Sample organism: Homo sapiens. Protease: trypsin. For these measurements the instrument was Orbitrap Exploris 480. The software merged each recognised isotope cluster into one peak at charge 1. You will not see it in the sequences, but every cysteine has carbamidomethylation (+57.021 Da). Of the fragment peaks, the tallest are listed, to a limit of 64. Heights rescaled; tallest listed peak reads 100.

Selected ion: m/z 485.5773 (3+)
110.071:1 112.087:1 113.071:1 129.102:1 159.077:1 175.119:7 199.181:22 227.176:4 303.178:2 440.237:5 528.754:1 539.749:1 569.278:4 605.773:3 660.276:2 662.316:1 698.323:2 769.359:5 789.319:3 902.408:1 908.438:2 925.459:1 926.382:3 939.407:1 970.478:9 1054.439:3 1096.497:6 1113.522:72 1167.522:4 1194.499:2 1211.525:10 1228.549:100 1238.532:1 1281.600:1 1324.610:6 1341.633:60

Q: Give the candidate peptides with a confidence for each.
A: {"LLDGMRAEEHQR": "confident"}

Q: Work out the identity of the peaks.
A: Imm-H 110.071 | Imm-R-NH3 112.087 | y1 175.119 | a2 199.181 | b2 227.176 | y2 303.178 | y3 440.237 | y8²⁺ 528.754 | y4 569.278 | y10-H2O²⁺ 605.773 | y11-H2O²⁺ 662.316 | y5 698.323 | y6 769.359 | y7-NH3 908.438 | y7 925.459 | y9-NH3 1096.497 | y9 1113.522 | y10-NH3 1211.525 | y10 1228.549 | y11-NH3 1324.610 | y11 1341.633